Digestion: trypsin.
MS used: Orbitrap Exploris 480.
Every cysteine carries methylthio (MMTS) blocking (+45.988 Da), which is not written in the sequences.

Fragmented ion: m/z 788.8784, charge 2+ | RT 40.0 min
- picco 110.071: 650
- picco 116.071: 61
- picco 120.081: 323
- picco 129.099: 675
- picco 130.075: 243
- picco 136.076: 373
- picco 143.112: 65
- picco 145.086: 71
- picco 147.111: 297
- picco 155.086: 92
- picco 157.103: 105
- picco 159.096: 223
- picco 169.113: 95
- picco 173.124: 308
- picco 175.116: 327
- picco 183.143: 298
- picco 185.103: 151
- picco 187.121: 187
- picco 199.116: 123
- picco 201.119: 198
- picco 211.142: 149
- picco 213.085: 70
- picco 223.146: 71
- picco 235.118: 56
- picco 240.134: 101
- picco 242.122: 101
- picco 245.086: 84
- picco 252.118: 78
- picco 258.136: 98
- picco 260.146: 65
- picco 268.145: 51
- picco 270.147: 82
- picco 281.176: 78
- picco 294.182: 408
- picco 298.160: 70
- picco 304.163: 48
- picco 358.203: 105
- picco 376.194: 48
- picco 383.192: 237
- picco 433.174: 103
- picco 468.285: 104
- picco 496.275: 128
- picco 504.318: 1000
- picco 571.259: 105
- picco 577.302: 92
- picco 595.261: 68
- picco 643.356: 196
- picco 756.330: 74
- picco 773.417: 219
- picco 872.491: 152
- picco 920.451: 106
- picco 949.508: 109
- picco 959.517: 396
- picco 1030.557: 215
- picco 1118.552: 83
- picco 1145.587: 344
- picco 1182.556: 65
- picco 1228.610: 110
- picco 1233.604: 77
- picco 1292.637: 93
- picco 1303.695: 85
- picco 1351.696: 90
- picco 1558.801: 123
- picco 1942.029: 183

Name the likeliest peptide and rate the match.
GNLM(+15.99)DASVEQDLIR
Probability correct: 0.90

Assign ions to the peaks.
y1 175.12, y6 773.42, y7 872.49, y8 959.52, y9 1030.56, y10 1145.59, y11 1292.64

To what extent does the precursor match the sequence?
The error is -8.9 ppm, given a calculated m/z of 788.8854.